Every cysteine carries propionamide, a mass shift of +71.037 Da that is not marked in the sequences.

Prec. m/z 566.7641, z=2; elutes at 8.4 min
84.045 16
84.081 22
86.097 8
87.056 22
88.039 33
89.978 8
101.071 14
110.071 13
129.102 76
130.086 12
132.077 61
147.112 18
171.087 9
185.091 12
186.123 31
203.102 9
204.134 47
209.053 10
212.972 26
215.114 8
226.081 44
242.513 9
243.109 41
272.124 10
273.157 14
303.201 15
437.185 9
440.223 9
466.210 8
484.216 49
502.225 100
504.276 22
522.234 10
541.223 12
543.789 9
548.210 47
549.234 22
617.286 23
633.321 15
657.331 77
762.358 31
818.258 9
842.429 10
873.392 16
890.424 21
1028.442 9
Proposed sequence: NQQEESNVGK 99%
Elemental formula: C44H73N15O20 | Monoisotopic mass: 1131.5156 Da | Error: -1.7 ppm | Backbone bonds with an ion: 7 of 9 | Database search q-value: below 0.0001 | Order taken from the database: N1-Q2, S6-N7
Labelled peaks: y1 (147.112), y2 (204.134), y3 (303.201), y5 (504.276), y6 (633.321), y7 (762.358), y8 (890.424), b2 (243.109), y1-18 (129.102), y1-17 (130.086), y2-18 (186.123), y8-17 (873.392), b2-17 (226.081), a1 (87.056), a2 (215.114), imm(E-18) (84.045), imm(K-17) (84.081), imm(Q) (101.071)

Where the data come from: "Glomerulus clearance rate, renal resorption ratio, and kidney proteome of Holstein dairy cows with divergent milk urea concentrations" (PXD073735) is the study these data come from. Source organism: Bos taurus. Conditions of this sample: strain: German Holstein; material: kidney cortex and medulla; medium: total mixed ration, 15% crude protein. The digest was prepared with trypsin. Acquired on Q Exactive HF.